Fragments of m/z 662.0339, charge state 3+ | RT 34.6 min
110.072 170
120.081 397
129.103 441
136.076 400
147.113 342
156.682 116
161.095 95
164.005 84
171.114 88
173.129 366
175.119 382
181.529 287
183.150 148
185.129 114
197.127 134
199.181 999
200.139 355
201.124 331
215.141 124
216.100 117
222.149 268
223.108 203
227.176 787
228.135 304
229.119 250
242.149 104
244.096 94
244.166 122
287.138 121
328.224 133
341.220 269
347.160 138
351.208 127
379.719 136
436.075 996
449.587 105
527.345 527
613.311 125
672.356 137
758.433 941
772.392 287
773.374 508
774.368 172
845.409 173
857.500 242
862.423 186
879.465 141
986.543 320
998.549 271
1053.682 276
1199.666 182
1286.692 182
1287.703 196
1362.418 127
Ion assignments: 147.11 is y1 +K; 244.17 is y2 +P; 758.43 is y6; 379.72 is y6^2+; 857.50 is y7 +V; 986.54 is y8 +E; 1199.67 is y10 +NV; 1286.69 is y11 +S; 879.47 is y16^2+; 227.18 is b2 +II; 328.22 is b3 +T; 998.55 is b10; 129.10 is y1-H2O; 199.18 is a2; 120.08 is F immonium; 1287.70 is y11 isotope
Peptide call: IITVEAASNVEVPNFRPK
Probability correct: 99%
Mods: none
Formula: C89H146N24O27
Calculated mass: 1983.0789 Da
Precursor error: +0.5 ppm
Matched intensity: 40%
Source protein: Unconventional myosin ID (Myo31DF, Q23978)
Location: 980-997
Organism: Drosophila melanogaster

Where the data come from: This sample is of Drosophila melanogaster origin. Sample conditions: strain: Schneider 2 (S2) cells; material: cultured cells; medium: Sf-900II serum-free medium. Proteolytic enzyme: trypsin.